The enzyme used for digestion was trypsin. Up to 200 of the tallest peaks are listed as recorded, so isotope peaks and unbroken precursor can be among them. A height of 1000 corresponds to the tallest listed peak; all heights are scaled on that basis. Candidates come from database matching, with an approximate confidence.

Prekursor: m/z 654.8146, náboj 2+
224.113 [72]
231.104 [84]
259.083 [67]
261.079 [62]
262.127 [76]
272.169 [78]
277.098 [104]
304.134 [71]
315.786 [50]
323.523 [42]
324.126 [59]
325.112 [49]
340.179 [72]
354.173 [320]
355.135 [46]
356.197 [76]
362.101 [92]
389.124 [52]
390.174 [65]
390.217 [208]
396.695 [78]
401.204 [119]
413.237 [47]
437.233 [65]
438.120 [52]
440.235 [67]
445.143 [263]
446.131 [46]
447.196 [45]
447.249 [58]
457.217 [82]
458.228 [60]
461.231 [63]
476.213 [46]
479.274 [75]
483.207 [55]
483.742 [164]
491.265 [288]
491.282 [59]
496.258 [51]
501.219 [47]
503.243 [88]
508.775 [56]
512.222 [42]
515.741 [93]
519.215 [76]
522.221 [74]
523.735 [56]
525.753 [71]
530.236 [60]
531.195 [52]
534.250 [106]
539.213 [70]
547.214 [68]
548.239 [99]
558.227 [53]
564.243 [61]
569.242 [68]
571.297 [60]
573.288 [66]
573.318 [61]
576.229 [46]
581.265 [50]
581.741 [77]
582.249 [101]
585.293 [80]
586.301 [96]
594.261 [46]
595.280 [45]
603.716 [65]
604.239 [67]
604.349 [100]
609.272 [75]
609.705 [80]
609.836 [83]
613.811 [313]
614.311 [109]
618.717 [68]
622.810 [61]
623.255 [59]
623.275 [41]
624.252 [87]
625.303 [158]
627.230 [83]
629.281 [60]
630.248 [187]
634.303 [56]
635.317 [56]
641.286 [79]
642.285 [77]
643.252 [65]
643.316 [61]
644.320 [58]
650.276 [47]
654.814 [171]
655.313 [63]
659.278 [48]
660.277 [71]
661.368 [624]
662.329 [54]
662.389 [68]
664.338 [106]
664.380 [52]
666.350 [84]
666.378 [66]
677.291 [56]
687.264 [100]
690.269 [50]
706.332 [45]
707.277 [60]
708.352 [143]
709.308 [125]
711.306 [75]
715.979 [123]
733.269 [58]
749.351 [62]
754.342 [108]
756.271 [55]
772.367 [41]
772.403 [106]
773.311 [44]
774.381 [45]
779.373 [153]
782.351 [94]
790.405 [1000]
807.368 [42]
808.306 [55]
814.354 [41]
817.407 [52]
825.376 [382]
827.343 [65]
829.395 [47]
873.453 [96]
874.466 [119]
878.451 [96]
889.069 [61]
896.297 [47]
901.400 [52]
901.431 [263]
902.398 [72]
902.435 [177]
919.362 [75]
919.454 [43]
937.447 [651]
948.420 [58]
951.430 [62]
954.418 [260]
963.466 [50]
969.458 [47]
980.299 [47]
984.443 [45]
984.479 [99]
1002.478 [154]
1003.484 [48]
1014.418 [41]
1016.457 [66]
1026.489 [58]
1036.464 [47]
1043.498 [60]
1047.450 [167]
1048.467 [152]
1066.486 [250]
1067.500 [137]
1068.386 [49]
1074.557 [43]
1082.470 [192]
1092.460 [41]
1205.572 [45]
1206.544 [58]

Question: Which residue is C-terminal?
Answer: K (lysine).

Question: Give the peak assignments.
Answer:
m/z 354.173: b3-H2O
m/z 390.217: y3
m/z 401.204: internal EGLT
m/z 447.196: internal M(ox)EGL
m/z 491.265: y4
m/z 519.215: b4
m/z 604.349: y5
m/z 622.810: p-CH4SO^2
m/z 630.248: b5-H2O
m/z 654.814: p^2
m/z 655.313: p^2 iso1
m/z 661.368: y6
m/z 687.264: b6-H2O
m/z 772.403: y7-H2O
m/z 790.405: y7
m/z 873.453: y8-CH4SO
m/z 901.400: b8-H2O
m/z 919.454: y8-H2O
m/z 937.447: y8
m/z 1048.467: y9-H2O
m/z 1066.486: y9

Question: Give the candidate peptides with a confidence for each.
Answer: EIEM(ox)EGLTWGK
Estimated probability: 0.99

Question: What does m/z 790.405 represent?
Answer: The peak at m/z 790.405 is y7: the last 7 residues (EGLTWGK), charge 1+.